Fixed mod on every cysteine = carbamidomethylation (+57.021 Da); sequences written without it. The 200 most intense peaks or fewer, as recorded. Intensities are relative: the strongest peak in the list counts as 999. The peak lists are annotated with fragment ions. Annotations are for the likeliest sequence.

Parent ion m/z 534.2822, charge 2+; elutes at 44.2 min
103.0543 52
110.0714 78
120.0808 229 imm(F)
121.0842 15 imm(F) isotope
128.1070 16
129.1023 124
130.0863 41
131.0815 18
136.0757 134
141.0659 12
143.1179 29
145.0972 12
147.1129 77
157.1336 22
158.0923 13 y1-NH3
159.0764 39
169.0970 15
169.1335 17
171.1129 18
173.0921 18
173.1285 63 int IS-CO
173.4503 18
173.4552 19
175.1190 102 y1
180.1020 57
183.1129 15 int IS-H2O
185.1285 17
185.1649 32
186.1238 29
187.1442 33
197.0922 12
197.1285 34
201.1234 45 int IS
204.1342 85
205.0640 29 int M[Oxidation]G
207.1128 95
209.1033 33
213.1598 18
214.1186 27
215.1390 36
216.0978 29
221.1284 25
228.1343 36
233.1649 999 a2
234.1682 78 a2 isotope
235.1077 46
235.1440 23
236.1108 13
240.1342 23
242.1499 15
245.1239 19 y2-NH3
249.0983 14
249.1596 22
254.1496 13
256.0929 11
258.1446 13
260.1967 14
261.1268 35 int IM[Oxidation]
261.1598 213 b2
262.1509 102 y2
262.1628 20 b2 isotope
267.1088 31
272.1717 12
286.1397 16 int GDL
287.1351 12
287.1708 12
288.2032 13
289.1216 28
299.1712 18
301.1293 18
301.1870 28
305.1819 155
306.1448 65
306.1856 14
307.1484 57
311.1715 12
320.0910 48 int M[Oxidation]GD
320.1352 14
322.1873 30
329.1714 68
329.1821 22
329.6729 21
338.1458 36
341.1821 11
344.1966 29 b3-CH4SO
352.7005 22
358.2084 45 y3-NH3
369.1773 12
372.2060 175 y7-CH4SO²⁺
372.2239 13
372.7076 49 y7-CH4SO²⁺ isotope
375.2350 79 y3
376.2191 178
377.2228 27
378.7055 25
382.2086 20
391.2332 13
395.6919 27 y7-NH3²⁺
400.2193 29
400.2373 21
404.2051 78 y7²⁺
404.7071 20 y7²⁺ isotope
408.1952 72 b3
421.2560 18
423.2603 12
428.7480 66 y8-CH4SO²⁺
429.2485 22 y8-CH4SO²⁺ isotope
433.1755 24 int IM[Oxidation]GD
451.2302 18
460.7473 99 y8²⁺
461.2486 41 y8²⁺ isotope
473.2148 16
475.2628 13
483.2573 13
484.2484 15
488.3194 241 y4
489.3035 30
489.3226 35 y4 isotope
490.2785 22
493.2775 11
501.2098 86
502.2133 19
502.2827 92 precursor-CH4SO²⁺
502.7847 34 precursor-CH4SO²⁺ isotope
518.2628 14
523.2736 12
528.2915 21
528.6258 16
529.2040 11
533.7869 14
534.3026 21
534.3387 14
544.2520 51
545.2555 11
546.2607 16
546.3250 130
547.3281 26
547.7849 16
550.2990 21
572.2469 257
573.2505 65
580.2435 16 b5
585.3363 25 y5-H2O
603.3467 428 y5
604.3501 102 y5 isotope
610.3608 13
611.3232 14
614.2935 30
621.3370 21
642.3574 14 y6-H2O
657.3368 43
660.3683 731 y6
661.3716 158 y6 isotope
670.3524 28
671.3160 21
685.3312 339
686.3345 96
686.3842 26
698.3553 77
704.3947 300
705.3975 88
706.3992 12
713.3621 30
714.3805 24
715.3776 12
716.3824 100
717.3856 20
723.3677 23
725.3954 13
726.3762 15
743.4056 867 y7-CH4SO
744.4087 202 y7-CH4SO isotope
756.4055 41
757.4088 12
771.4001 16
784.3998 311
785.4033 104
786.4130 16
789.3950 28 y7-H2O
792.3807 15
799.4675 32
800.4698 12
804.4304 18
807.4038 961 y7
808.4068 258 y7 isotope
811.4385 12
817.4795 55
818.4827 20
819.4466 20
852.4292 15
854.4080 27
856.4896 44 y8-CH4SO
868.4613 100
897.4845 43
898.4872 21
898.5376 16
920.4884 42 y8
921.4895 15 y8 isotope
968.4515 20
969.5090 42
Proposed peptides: {"FIM[Oxidation]GDLISR": "99%"}
Chemical formula: C47H78N12O14S
Theoretical neutral mass: 1066.5481 Da
Error: +1.6 ppm
Bonds covered: 8 of 8
Species: Sulfurospirillum multivorans
Neutral mass: 1066.550 Da
Order taken from the database: none

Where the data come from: Species in the dataset: Sulfurospirillum multivorans and Sulfurospirillum cavolei NBRC 109482. Recorded for this sample: material: cells; extract: crude extract, short SDS gel cleanup. Digestion enzyme: trypsin. Fragmentation by HCD; spectra measured on Orbitrap Fusion.